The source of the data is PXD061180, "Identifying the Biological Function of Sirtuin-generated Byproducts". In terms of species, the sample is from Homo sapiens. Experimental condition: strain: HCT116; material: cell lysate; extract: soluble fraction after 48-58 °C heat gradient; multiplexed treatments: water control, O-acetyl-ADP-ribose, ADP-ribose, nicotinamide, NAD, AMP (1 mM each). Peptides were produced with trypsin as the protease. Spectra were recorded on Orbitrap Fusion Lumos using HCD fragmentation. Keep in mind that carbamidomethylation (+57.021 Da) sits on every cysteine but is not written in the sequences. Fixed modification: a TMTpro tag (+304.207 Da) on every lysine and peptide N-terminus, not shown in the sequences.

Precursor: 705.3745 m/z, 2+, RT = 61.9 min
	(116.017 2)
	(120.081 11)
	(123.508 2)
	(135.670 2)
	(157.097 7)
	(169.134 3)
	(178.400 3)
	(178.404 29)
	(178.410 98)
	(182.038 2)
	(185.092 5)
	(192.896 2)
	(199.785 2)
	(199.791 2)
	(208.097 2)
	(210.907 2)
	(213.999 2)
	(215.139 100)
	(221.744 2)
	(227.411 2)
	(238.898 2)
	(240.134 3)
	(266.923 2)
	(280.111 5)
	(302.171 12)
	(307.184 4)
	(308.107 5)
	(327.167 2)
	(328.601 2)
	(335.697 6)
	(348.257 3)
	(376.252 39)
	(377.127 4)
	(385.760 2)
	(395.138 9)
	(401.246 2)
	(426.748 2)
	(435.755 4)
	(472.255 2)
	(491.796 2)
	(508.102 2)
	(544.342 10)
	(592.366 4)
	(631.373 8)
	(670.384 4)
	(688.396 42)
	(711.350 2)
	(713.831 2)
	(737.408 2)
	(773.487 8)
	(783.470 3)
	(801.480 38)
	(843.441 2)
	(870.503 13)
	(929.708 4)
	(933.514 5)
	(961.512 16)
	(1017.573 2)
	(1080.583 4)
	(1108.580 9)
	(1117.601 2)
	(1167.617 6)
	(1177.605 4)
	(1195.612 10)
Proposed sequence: APASGICFSPV 99%
Molecular formula: C57[13C]7H101N13[15N]2O18S; Precursor error: -0.1 ppm; Matched intensity: 61%; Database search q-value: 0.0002; Source protein: Protein NEDD1 (NEDD1, Q8NHV4); Species: Homo sapiens; Neutral mass: 1408.734 Da; Cleavage: one end was not made by the enzyme; Order not shown by the fragments: P2-A3, P10-V11
Fragment matches: 215.139 [y(2)] | 302.171 [y(3)] | 376.252 [b(1)] | 544.342 [b(3)] | 631.373 [b(4)] | 688.396 [b(5)] | 801.480 [b(6)] | 961.512 [b(7)] | 1108.580 [b(8)] | 1195.612 [b(9)] | 670.384 [b(5)-H2O] | 783.470 [b(6)-H2O] | 1177.605 [b(9)-H2O] | 348.257 [a(1)] | 773.487 [a(6)] | 933.514 [a(7)] | 1080.583 [a(8)] | 1167.617 [a(9)] | 157.097 [int SP-CO] | 185.092 [int SP] | 280.111 [int CF-CO] | 308.107 [int CF] | 377.127 [int CFS-H2O] | 395.138 [int CFS] | 120.081 [imm(F)]